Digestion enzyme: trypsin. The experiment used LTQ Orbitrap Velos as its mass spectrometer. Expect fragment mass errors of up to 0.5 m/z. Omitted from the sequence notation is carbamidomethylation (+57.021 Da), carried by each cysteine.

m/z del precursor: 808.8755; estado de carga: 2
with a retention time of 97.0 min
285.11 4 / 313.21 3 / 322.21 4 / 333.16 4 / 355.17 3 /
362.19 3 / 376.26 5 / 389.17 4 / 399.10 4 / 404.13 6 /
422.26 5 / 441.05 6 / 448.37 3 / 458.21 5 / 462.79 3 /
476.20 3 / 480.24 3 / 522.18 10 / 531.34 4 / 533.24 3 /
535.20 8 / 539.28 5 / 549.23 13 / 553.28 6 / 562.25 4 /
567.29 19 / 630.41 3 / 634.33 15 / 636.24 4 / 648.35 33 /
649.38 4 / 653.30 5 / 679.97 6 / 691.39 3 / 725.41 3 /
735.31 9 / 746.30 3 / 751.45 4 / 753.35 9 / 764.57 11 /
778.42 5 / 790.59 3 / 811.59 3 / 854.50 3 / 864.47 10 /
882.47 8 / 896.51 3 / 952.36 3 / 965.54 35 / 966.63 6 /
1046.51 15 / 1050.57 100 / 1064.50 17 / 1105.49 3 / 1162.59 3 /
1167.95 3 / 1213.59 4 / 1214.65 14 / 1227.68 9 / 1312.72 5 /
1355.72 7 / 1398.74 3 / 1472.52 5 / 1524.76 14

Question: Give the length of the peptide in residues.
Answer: 15 residues.

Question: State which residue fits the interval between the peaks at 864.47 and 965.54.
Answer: The gap comes to 101.07. The residue that fits is threonine (T), residue mass 101.05.

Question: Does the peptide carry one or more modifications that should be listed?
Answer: Modifications to report: none.

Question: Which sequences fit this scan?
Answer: GATCYVTTDPAFADK
Est. probability: 99%
Other candidates: none in contention

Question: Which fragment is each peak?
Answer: 333.16 y3; 362.19 a4; 480.24 y4; 535.20 b5-H2O; 553.28 b5; 630.41 y6-H2O; 634.33 b6-H2O; 648.35 y6; 649.38 y6 iso1; 725.41 a7; 735.31 b7-H2O; 746.30 y7-NH3; 753.35 b7; 854.50 b8; 864.47 y8; 965.54 y9; 966.63 y9 iso1; 1046.51 y10-H2O; 1064.50 y10; 1227.68 y11; 1355.72 b13

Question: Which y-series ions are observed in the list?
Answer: y3, y4, y6, y8, y9, y10 and y11.